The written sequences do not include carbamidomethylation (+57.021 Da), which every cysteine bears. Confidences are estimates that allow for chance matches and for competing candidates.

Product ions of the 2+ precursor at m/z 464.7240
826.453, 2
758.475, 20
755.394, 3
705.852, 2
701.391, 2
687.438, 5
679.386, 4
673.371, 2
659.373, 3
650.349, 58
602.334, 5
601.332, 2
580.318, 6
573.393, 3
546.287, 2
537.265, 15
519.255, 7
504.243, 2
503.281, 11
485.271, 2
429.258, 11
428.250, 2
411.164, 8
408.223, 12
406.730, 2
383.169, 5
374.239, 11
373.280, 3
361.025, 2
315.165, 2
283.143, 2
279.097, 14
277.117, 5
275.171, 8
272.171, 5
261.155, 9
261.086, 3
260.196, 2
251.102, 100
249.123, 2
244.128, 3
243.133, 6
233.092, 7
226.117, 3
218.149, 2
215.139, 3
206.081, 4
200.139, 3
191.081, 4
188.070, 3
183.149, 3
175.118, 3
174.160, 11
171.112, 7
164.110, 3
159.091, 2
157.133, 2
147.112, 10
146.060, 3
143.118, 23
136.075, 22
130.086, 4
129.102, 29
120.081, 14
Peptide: DYFEVGAK (99%)
Modifications: none; Chemical formula: C43H61N9O14; Precursor mass error: -0.4 ppm; Share of listed intensity explained: 55%; Backbone bonds with an ion: 6 of 7; From protein: Protein GVP36 (CAALFM_C111120CA, Q59WJ7); Protein positions: 313-320; Neutral mass: 927.433 Da; Order taken from the database: D1-Y2
Explained peaks:
120.081: imm F
129.102: y1-H2O
130.086: y1-NH3
136.075: imm Y
147.112: y1
200.139: y2-H2O
218.149: y2
249.123: internal FE-CO
251.102: a2
261.086: b2-H2O
275.171: y3
277.117: internal FE
279.097: b2
374.239: y4
485.271: y5-H2O
503.281: y5
650.349: y6

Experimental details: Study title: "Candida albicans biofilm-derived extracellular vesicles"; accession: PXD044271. Sample species: Candida albicans. Biofilm EVs (20 µg protein) lysed in SDS with sonication, TCA precipitated, SP3 bead cleanup, DTT/IAA, Trypsin/Lys-C digestion; nanoLC (PepMap C18) coupled to Q Exactive, data-dependent MS/MS, Mascot search against Swiss-Prot Fungi. Experimental condition: strain: SC5314; material: biofilm-derived extracellular vesicles; medium: RPMI 1640 with HEPES; time: 48 h biofilm growth. Enzyme used for proteolysis: trypsin. MS/MS acquired on Q Exactive HF.